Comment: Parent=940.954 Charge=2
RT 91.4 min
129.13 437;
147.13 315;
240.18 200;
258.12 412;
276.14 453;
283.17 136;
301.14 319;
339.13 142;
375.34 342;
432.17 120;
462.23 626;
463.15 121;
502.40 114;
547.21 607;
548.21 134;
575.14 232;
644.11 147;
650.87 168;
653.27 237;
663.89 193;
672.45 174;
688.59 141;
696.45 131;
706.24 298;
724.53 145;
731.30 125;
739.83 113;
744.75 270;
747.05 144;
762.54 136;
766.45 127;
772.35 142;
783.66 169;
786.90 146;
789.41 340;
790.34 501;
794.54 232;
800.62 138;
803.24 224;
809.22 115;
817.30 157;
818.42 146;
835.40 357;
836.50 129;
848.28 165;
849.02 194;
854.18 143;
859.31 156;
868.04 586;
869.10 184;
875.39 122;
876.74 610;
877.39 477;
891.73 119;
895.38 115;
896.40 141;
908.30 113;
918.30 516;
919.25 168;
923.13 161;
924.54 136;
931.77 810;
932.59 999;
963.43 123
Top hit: KGDMDELEKEMLSVEK, confident, 99%
Modified residues: none | Elemental formula: C78H133N19O30S2 | Monoisotopic mass: 1879.8907 Da | Explained intensity: 50% | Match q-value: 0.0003 | Measured neutral mass: 1879.893 Da | Residues whose order the peaks leave open: G2-D3, E6-L7, M11-L12
Ions assigned:
y1-H2O	129.13
y1	147.13
y2-H2O	258.12
y2	276.14
b3-H2O	283.17
b3	301.14
y3	375.34
b4	432.17
y4	462.23
y4 isotope	463.15
b5	547.21
b5 isotope	548.21
y6	706.24
b7-NH3	772.35
b7	789.41
y7	835.40
y7 isotope	836.50
b15++ or y15-H2O++	868.04
y15++	876.74
b8	918.30
b8 isotope	919.25
precursor-H2O++	931.77
y8	963.43

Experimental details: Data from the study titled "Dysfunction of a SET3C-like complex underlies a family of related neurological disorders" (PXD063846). The material is from Mus musculus. Proteins were subjected to digestion with trypsin. Peptide fragmentation: HCD. Fragment tolerance: 0.5 m/z.